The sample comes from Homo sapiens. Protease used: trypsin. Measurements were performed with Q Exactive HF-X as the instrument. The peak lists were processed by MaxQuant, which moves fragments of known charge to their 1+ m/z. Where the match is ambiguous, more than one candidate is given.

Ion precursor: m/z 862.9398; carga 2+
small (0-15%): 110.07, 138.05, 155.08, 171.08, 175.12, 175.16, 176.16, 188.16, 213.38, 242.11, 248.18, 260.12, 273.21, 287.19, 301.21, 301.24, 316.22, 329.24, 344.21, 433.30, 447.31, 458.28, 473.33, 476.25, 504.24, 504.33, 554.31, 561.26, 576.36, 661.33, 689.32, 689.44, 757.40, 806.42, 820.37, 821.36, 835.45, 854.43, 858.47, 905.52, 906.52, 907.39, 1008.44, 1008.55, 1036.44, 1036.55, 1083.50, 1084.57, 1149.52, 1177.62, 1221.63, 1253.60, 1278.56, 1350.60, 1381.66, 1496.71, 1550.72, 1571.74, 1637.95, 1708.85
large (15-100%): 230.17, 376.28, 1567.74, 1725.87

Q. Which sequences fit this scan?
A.
1. [TMT6plex]-NC[Carbamidomethyl]GQMSEIEAK[TMT6plex]	99%

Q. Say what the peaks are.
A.
* 376.28 = y1
* 447.31 = y2
* 576.36 = y3
* 689.44 = y4
* 905.52 = y6
* 1036.55 = y7
* 1221.63 = y9
* 1381.66 = y10
* 344.21 = b1
* 504.24 = b2
* 561.26 = b3
* 689.32 = b4
* 820.37 = b5
* 907.39 = b6
* 1036.44 = b7
* 1149.52 = b8
* 1278.56 = b9
* 316.22 = a1
* 476.25 = a2
* 661.33 = a4
* 1008.44 = a7
* 230.17 = cleaved tag

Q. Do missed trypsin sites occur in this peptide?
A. None present.